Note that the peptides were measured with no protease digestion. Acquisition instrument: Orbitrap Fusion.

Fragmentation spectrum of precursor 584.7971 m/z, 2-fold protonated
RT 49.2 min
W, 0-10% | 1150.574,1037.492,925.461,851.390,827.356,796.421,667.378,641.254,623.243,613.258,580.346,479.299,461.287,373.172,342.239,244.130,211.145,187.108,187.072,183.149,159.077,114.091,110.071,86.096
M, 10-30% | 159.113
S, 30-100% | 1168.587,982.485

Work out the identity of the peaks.
y3 +PLL at 342.239, y4 +H at 479.299, y5 +T at 580.346, y6 +S at 667.378, y7 +E at 796.421, y8 +E at 925.461, y9 +G at 982.485, b2 +SV at 187.108, b3 +G at 244.130, b4 +E at 373.172, b8 at 827.356, b10 +PL at 1037.492, y1-H2O at 114.091, y4-H2O at 461.287, a2 at 159.113, prec at 1168.587, internal GE-CO at 159.077, internal PL-CO at 183.149, internal GE at 187.072, internal PL at 211.145, imm(L/I) at 86.096, imm(H) at 110.071

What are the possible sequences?
SVGEESTHPLL
Match probability: 99%

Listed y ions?
y3, y4, y5, y6, y7, y8 and y9.

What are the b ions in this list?
b2, b3, b4, b8 and b10.